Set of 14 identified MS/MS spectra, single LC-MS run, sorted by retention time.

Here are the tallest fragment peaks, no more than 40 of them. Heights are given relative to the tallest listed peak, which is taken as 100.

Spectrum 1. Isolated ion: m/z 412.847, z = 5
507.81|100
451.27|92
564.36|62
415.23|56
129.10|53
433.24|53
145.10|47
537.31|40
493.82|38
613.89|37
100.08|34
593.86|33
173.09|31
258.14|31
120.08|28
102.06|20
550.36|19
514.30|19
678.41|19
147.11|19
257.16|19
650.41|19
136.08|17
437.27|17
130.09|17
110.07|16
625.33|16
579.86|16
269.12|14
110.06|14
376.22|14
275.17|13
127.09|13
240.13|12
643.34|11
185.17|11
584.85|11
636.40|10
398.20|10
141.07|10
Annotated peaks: 147.11 y1, 275.17 y2, 376.22 y3, 433.24 y4, 173.09 b2, 537.31 b10++, 593.86 b11++, 129.10 y1-H2O, 130.09 y1-NH3, 257.16 y2-H2O, 258.14 y2-NH3, 415.23 y4-H2O, 514.30 y5-H2O, 643.34 y6-H2O, 584.85 b11-H2O++, 145.10 a2, 102.06 imm. E, 110.07 imm. H
Proposed peptides:
1) ATPIRKPTAHILVEVGTQK as its M+1 isotope | 90%
Explained intensity: 45%

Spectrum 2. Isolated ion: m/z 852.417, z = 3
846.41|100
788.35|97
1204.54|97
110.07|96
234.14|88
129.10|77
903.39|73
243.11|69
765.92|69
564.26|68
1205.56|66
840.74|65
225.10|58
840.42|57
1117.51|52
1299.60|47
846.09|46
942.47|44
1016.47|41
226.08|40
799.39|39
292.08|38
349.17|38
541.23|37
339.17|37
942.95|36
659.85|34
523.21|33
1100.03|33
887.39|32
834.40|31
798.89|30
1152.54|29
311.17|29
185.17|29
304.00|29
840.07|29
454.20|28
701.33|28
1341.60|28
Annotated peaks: 234.14 y2, 349.17 y3, 564.26 y5, 701.33 y6, 788.35 y7, 903.39 y8, 1016.47 y9, 1117.51 y10, 1204.54 y11, 1341.60 y12, 942.47 y17++, 1100.03 y20++, 243.11 b2, 129.10 y1-H2O, 225.10 b2-H2O, 226.08 b2-NH3, 339.17 b3-NH3, 454.20 b4-NH3, 541.23 b5-NH3, 1152.54 b21-NH3++, 846.09 precursor-H2O+++, 846.41 precursor-NH3+++, 110.07 imm. H
Proposed peptides:
1) QNLDSIKLEATHSTLDSHSQDSK as its M+1 isotope | 99%
Explained intensity: 65%

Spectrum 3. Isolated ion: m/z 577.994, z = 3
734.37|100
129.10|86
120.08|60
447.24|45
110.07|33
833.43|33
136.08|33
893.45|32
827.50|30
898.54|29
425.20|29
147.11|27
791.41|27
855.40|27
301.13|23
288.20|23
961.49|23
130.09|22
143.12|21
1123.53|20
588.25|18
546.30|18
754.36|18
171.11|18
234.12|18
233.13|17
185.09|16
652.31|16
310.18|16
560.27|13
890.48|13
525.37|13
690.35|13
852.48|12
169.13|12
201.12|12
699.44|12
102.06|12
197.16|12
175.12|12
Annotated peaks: 147.11 y1, 310.18 y2, 447.24 y3, 546.30 y4, 734.37 y6, 833.43 y7, 961.49 y9, 525.37 b5, 699.44 b7, 827.50 b9, 898.54 b10, 129.10 y1-H2O, 130.09 y1-NH3, 169.13 b3-H2O++, 143.12 internal-IG-CO, 171.11 internal-IG, 201.12 internal-IS, 301.13 internal-HY, 425.20 internal-GMVH, 110.07 imm. H, 136.08 imm. Y
Proposed peptides:
1) KIIGISSAGAVGMVHYK as its M+1 isotope | 99%
Explained intensity: 63%

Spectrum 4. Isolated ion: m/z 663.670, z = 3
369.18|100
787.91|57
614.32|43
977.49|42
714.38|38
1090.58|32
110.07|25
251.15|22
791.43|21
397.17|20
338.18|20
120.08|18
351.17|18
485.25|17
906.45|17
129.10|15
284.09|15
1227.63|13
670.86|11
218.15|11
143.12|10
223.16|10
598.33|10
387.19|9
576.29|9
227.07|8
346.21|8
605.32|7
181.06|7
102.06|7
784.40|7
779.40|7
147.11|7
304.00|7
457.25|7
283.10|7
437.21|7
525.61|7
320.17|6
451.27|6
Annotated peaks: 147.11 y1, 218.15 y2, 346.21 y3, 576.29 y5, 791.43 y7, 906.45 y8, 977.49 y9, 1090.58 y10, 1227.63 y11, 614.32 y11++, 670.86 y12++, 714.38 y13++, 787.91 y14++, 129.10 y1-H2O, 605.32 y11-H2O++, 779.40 y14-NH3++, 227.07 b2-H2O, 284.09 b3-H2O, 397.17 b4-H2O, 102.06 a1, 223.16 internal-IH-CO, 251.15 internal-IH, 320.17 internal-SIH-H2O, 338.18 internal-SIH, 437.21 internal-HLAD, 451.27 internal-SIHL, 485.25 internal-FSIH, 110.07 imm. H, 120.08 imm. F
Proposed peptides:
1) EN[Deamidated]GIFSIHLADKSTEQAK | 90%
Explained intensity: 74%

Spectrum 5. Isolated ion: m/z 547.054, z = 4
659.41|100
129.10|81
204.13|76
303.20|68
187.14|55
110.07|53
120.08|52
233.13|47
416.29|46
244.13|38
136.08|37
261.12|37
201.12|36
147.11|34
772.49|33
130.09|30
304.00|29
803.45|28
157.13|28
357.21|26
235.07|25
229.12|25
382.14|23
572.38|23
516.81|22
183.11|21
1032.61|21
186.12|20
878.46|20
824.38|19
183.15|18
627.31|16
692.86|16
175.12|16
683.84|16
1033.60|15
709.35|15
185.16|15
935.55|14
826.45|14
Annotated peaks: 147.11 y1, 204.13 y2, 303.20 y3, 416.29 y4, 572.38 y6, 659.41 y7, 772.49 y8, 1032.61 y10, 516.81 y10++, 229.12 b2, 709.35 b6, 129.10 y1-H2O, 130.09 y1-NH3, 186.12 y2-H2O, 201.12 a2, 233.13 internal-PY-CO, 244.13 internal-DK, 261.12 internal-PY, 357.21 internal-LDK, 110.07 imm. H, 136.08 imm. Y
Proposed peptides:
1) LDELHTLDKSPYISGVIVGK as its M+1 isotope | 99%
Explained intensity: 66%

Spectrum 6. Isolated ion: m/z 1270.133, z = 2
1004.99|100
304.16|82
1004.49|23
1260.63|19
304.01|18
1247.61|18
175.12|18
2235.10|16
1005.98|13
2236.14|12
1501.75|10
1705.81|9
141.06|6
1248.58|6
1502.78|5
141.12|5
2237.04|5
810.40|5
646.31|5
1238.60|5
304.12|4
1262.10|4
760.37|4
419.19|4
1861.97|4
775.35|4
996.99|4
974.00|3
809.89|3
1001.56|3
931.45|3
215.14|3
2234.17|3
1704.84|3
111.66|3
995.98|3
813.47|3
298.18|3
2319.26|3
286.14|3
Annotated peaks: 175.12 y1, 304.16 y2, 419.19 y3, 646.31 y5, 775.35 y6, 931.45 y7, 1004.49 y18++, 813.47 b8, 995.98 y18-NH3++, 298.18 b3-H2O, 1004.99 y18++ isotope
Proposed peptides:
1) TTLVDGLLSQSGTFGEREQVDER as its M+2 isotope | 90%
Explained intensity: 55%

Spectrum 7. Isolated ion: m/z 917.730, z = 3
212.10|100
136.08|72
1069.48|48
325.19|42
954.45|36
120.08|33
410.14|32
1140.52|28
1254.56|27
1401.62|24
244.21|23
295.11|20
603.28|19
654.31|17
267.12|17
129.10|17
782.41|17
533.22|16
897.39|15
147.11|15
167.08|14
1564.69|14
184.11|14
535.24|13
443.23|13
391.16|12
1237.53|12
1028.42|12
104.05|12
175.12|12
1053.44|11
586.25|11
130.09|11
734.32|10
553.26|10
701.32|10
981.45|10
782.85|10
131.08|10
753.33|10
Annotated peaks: 147.11 y1, 553.26 y4, 654.31 y5, 782.41 y6, 954.45 y8, 1069.48 y9, 535.24 y9++, 1140.52 y10, 1254.56 y11, 1401.62 y12, 701.32 y12++, 1564.69 y13, 782.85 y13++, 129.10 y1-H2O, 130.09 y1-NH3, 1237.53 y11-NH3, 131.08 a2, 184.11 internal-PN-CO, 212.10 internal-PN, 267.12 internal-MY-CO, 295.11 internal-MY, 325.19 internal-PNL, 410.14 internal-YDM, 603.28 internal-PNLYD, 734.32 internal-PNLYDM, 104.05 imm. M, 120.08 imm. F, 136.08 imm. Y
Proposed peptides:
1) ASPNLYDMYMYFNAN[Deamidated]GDKTNYEK as its M+1 isotope | 90%
Explained intensity: 81%

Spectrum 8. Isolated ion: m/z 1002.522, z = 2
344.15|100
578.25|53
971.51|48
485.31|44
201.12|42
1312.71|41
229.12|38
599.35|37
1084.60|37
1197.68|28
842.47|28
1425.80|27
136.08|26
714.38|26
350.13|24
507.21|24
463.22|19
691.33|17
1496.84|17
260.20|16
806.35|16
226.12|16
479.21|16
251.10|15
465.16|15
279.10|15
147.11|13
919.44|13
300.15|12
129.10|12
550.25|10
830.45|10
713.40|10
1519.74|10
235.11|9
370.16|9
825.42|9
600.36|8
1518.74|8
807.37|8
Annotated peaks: 147.11 y1, 260.20 y2, 485.31 y4, 599.35 y5, 714.38 y6, 842.47 y7, 971.51 y8, 1084.60 y9, 1197.68 y10, 1312.71 y11, 1425.80 y12, 713.40 y12++, 1496.84 y13, 830.45 y14++, 229.12 b2, 344.15 b3, 507.21 b4, 578.25 b5, 691.33 b6, 806.35 b7, 919.44 b8, 1518.74 b13, 129.10 y1-H2O, 201.12 a2, 479.21 a4, 550.25 a5, 226.12 internal-PQ, 235.11 internal-YA, 251.10 internal-DY-CO, 279.10 internal-DY, 300.15 internal-ALD, 350.13 internal-DYA, 463.22 internal-LDYA, 136.08 imm. Y, 1519.74 b13 isotope
Proposed peptides:
1) DLDYALDLIEKDNPQLK as its M+1 isotope | 99%
Explained intensity: 95%

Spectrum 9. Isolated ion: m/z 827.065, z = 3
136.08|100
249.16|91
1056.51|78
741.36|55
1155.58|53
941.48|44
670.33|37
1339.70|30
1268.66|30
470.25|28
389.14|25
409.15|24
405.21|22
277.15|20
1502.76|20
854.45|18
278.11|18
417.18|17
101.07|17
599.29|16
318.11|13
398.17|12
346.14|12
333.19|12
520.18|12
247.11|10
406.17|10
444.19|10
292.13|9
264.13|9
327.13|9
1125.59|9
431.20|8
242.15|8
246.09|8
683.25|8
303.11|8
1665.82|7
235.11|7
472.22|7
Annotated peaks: 333.19 y3, 470.25 y4, 599.29 y5, 670.33 y6, 741.36 y7, 854.45 y8, 941.48 y9, 1056.51 y10, 1155.58 y11, 1268.66 y12, 1339.70 y13, 1502.76 y14, 1665.82 y15, 277.15 b2, 405.21 b3, 249.16 a2, 235.11 internal-YA, 242.15 internal-IQ, 246.09 internal-NM, 264.13 internal-QY-CO, 278.11 internal-YN, 292.13 internal-QY, 327.13 internal-YY, 398.17 internal-YYA, 406.17 internal-QYN, 409.15 internal-YNM, 101.07 imm. Q, 136.08 imm. Y
Proposed peptides:
1) YIQYNMYYALVDSLAAEHSAR as its M+1 isotope | 99%
Explained intensity: 85%

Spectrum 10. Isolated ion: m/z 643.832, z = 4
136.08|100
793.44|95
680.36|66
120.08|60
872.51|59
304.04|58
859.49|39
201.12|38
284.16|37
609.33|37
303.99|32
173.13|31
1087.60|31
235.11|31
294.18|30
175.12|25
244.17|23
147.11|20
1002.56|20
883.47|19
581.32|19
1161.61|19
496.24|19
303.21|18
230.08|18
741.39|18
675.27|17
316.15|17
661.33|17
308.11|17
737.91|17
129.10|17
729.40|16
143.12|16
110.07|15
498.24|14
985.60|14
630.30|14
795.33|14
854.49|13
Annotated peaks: 147.11 y1, 244.17 y2, 854.49 y7, 737.91 y12++, 883.47 y14++, 230.08 b2, 129.10 y1-H2O, 1087.60 y9-NH3, 729.40 y12-NH3++, 498.24 internal-FVHN, 110.07 imm. H, 120.08 imm. F, 136.08 imm. Y
Proposed peptides:
1) NDNYLSVYQQEILHIFVHNPK as its M+1 isotope | 90%
Explained intensity: 31%

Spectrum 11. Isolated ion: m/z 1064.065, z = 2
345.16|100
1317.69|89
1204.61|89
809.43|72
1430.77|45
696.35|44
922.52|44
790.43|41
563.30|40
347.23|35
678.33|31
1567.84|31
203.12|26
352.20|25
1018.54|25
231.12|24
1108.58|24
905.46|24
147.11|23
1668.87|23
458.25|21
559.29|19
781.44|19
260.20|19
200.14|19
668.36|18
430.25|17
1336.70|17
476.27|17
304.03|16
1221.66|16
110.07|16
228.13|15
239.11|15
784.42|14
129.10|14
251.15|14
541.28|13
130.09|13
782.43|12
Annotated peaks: 147.11 y1, 260.20 y2, 347.23 y3, 476.27 y4, 563.30 y5, 790.43 y7, 905.46 y8, 1018.54 y9, 1204.61 y11, 1317.69 y12, 1430.77 y13, 1567.84 y14, 784.42 y14++, 1668.87 y15, 231.12 b2, 345.16 b3, 458.25 b4, 559.29 b5, 696.35 b6, 809.43 b7, 922.52 b8, 1108.58 b10, 1221.66 b11, 1336.70 b12, 129.10 y1-H2O, 130.09 y1-NH3, 541.28 b5-H2O, 678.33 b6-H2O, 203.12 a2, 430.25 a4, 668.36 a6, 781.44 a7, 200.14 internal-NI-CO, 228.13 internal-NI, 239.11 internal-TH, 251.15 internal-HL, 352.20 internal-ITH, 110.07 imm. H
Proposed peptides:
1) MVNITHLLGEIDNLSESLK as its M+1 isotope | 99%
Explained intensity: 98%

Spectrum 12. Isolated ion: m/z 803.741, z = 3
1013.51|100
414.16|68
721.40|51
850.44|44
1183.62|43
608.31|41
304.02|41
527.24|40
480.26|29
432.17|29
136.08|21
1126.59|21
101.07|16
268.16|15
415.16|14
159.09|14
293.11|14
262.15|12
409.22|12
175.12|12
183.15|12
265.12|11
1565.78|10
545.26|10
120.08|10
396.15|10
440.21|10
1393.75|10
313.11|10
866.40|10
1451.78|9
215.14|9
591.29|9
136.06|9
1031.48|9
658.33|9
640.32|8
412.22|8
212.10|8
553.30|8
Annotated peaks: 175.12 y1, 262.15 y2, 409.22 y3, 480.26 y4, 608.31 y5, 721.40 y6, 850.44 y7, 1013.51 y8, 1126.59 y9, 1183.62 y10, 1393.75 y12, 1565.78 y14, 432.17 b4, 545.26 b5, 591.29 y5-NH3, 313.11 b3-H2O, 414.16 b4-H2O, 527.24 b5-H2O, 640.32 b6-H2O, 215.14 internal-TI, 265.12 internal-YE-CO, 268.16 internal-GPL, 293.11 internal-YE, 101.07 imm. Q, 120.08 imm. F, 136.08 imm. Y, 159.09 imm. W
Proposed peptides:
1) DSQTIIWN[Deamidated]GPLGIYEIQAFSR | 90%
Explained intensity: 81%

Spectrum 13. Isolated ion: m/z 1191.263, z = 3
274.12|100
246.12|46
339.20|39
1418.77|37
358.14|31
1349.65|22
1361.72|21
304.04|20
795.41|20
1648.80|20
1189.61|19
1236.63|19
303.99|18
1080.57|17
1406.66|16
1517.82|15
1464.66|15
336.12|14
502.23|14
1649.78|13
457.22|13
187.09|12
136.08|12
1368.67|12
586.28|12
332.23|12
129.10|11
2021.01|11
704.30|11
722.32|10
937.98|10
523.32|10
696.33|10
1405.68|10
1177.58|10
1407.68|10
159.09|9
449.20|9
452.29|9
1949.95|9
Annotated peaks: 332.23 y3, 1177.58 y10, 1349.65 y12, 1464.66 y13, 1648.80 y15, 1949.95 y18, 2021.01 y19, 1236.63 y23++, 1368.67 y25++, 274.12 b2, 502.23 b4, 722.32 b6, 129.10 y1-H2O, 704.30 b6-H2O, 246.12 a2, 336.12 internal-DYG, 339.20 internal-PLQ, 452.29 internal-PLQI, 523.32 internal-PLQIA, 136.08 imm. Y, 159.09 imm. W
Proposed peptides:
1) SWIDYGIYTPLQIASTIALDGDQSC[Carbamidomethyl]VEEIKGK as its M+1 isotope | 90%
Explained intensity: 57%

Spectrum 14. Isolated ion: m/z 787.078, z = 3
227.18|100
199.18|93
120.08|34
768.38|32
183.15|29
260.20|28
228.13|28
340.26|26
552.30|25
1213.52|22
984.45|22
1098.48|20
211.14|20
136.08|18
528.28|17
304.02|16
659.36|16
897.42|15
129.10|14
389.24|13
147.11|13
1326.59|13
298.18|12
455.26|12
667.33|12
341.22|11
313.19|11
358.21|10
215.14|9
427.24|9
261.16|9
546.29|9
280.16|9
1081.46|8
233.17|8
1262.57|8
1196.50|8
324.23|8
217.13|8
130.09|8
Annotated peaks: 147.11 y1, 260.20 y2, 389.24 y3, 552.30 y4, 667.33 y5, 768.38 y6, 897.42 y7, 984.45 y8, 1098.48 y9, 1213.52 y10, 1326.59 y11, 227.18 b2, 340.26 b3, 129.10 y1-H2O, 130.09 y1-NH3, 1081.46 y9-NH3, 1196.50 y10-NH3, 199.18 a2, 183.15 internal-PL-CO, 211.14 internal-PL, 215.14 internal-TL, 233.17 internal-IF-CO, 261.16 internal-IF, 280.16 internal-PLS-H2O, 298.18 internal-PLS, 358.21 internal-IFP, 546.29 internal-PLSFT, 120.08 imm. F, 136.08 imm. Y
Proposed peptides:
1) LIIFPLSFTLDNSETDYELK as its M+1 isotope | 99%
Explained intensity: 82%

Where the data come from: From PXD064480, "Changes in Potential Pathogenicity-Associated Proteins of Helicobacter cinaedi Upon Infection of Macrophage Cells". Sample species: Helicobacter cinaedi CCUG 18818 = ATCC BAA-847. The sample: strain: ATCC BAA-847. Digestion enzyme: trypsin. The peptides were measured on Q Exactive HF.